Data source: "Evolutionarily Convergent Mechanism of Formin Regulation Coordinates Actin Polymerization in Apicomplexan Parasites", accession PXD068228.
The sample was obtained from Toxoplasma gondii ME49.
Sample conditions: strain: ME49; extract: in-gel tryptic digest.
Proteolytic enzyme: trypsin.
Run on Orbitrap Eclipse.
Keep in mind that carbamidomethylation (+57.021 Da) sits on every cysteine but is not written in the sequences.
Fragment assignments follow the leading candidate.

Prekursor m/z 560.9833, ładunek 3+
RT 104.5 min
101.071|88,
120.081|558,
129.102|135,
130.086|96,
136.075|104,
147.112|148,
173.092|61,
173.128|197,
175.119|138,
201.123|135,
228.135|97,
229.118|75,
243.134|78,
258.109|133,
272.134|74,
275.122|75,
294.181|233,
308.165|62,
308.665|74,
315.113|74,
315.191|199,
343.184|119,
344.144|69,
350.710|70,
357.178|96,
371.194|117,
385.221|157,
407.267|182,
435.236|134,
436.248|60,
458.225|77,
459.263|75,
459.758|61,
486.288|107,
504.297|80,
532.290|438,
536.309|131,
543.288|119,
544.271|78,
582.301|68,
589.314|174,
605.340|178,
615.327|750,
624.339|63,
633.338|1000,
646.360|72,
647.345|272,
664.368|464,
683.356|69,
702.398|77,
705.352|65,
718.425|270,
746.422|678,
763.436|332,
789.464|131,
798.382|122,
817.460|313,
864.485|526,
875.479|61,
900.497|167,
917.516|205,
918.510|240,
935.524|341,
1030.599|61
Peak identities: {"147.112": "y1 +K", "294.181": "y2 +F", "407.267": "y3 +L", "536.309": "y4 +E", "664.368": "y5 +Q", "763.436": "y6 +V", "864.485": "y7 +T", "935.524": "y8 +A", "272.134": "b2 +RD", "385.221": "b3 +L", "532.290": "b4 +F", "633.338": "b5 +T", "746.422": "b6 +L", "817.460": "b7 +A", "918.510": "b8 +T", "459.758": "b8++", "129.102": "y1-H2O", "130.086": "y1-NH3", "646.360": "y5-H2O", "647.345": "y5-NH3", "917.516": "y8-H2O", "459.263": "y8-H2O++", "1030.599": "y9-H2O", "615.327": "b5-H2O", "308.165": "b5-H2O++", "900.497": "b8-H2O", "504.297": "a4", "605.340": "a5", "718.425": "a6", "789.464": "a7", "173.092": "internal AT", "173.128": "internal TV-CO", "201.123": "internal TV", "228.135": "internal VQ", "229.118": "internal DL", "243.134": "internal EL", "258.109": "internal QE", "357.178": "internal VQE", "371.194": "internal QEL", "458.225": "internal TVQE", "101.071": "imm(Q)", "120.081": "imm(F)"}
What it could be:
#1 RDLFTLATVQELFK | firm
Modifications: none
Molecular formula: C78H125N19O22
Monoisotopic mass: 1679.9247 Da
Error: +2.0 ppm
Share of listed intensity explained: 82%
Observed mass: 1679.928 Da
Residues whose order the peaks leave open: R1-D2